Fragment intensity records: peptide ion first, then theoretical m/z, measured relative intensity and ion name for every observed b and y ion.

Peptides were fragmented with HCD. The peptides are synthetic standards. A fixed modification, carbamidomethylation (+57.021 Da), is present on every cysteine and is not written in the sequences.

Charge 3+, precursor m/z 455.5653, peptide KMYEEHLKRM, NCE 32
260.143 2 b2
274.173 1 y4^2+
306.159 10 y2
342.702 19 y5^2+
407.224 13 y6^2+
409.679 3 b6^2+
434.254 31 y3
471.745 17 y7^2+
547.338 43 y4
552.249 2 b4
553.277 100 y8^2+
618.797 91 y9^2+
681.291 4 b5
684.397 26 y5
813.440 21 y6
818.350 2 b6
942.483 24 y7
1105.546 9 y8

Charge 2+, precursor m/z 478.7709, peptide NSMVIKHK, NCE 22
147.113 65 y1
202.082 65 b2
284.172 57 y2
333.123 64 b3
378.233 28 y6^2+
412.267 30 y3
421.749 76 y7^2+
432.191 53 b4
525.351 64 y4
545.275 19 b5
624.419 100 y5
673.370 15 b6
755.460 78 y6
810.429 14 b7

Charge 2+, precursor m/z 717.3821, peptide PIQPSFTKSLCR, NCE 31
175.119 5 y1
211.144 23 b2
335.150 1 y2
339.203 38 b3
448.234 1 y3
456.242 1 y7^2+
499.758 2 y8^2+
535.266 5 y4
548.284 13 y9^2+
612.314 7 y10^2+
663.361 4 y5
668.856 4 y11^2+
764.408 5 y6
911.477 4 y7
998.509 7 y8
1095.562 100 y9
1223.620 11 y10
1336.704 2 y11

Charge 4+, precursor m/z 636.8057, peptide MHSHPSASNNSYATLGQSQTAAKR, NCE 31
175.119 19 y1
223.148 2 y4^2+
269.107 44 b2
273.672 3 y5^2+
303.214 8 y2
317.136 3 b9^3+
337.701 4 y6^2+
339.145 15 b6^2+
356.139 10 b3
374.251 11 y3
374.663 6 b7^2+
381.217 12 y7^2+
384.161 2 b11^3+
418.179 8 b8^2+
445.288 16 y4
473.757 47 y9^2+
475.201 33 b9^2+
493.198 34 b4
495.877 2 b14^3+
530.299 47 y10^2+
532.222 44 b10^2+
546.336 38 y5
575.738 48 b11^2+
580.823 67 y11^2+
616.341 100 y12^2+
624.276 5 b18^3+
657.270 11 b12^2+
674.394 24 y6
677.282 4 b6
684.675 12 y20^3+
692.789 15 b13^2+
697.873 54 y13^2+
741.389 33 y14^2+
743.312 12 b14^2+
748.320 11 b7
761.426 61 y7
798.410 14 y15^2+
805.058 4 y23^3+
828.365 3 b16^2+
835.352 9 b8
855.432 7 y16^2+
889.485 21 y8
898.948 6 y17^2+
934.466 5 y18^2+
946.506 87 y9
949.394 17 b9
977.982 2 y19^2+
1026.509 6 y20^2+
1059.591 19 y10
1063.437 7 b10
1150.469 7 b11
1160.638 15 y11
1231.675 6 y12
1394.739 2 y13

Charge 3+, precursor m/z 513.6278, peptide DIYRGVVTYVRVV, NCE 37
118.086 9 y1
217.155 4 y2
229.118 11 b2
318.197 3 y5^2+
352.690 2 b6^2+
373.256 30 y3
392.182 1 b3
452.748 1 b8^2+
472.324 88 y4
548.283 10 b4
574.351 4 y10^2+
605.304 29 b5
635.388 91 y5
655.883 71 y11^2+
661.864 3 b11^2+
704.373 73 b6
736.435 100 y6
803.441 28 b7
835.504 17 y7
904.489 8 b8
991.594 6 y9

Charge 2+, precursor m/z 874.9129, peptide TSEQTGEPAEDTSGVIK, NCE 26
147.113 3 y1
189.087 3 b2
260.197 4 y2
318.130 4 b3
416.287 3 y4
446.188 8 b4
503.319 2 y5
508.767 4 y10^2+
547.236 7 b5
604.257 3 b6
604.366 4 y6
719.393 5 y7
733.300 14 b7
848.436 5 y8
919.473 3 y9
1016.526 100 y10
1030.432 1 b10
1145.568 8 y11
1202.590 30 y12
1246.507 1 b12
1303.638 23 y13
1431.696 2 y14

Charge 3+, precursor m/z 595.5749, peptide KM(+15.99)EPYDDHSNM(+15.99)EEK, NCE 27
147.113 20 y1
276.155 40 y2
405.180 13 b3
445.687 40 y7^2+
503.201 100 y8^2+
516.708 20 b8^2+
560.224 13 b9^2+
560.714 13 y9^2+
666.276 13 y5
690.763 80 b11^2+
753.308 47 y6
755.294 73 y12^2+
780.323 40 b6
819.806 40 b13^2+
828.811 73 y13^2+
895.350 20 b7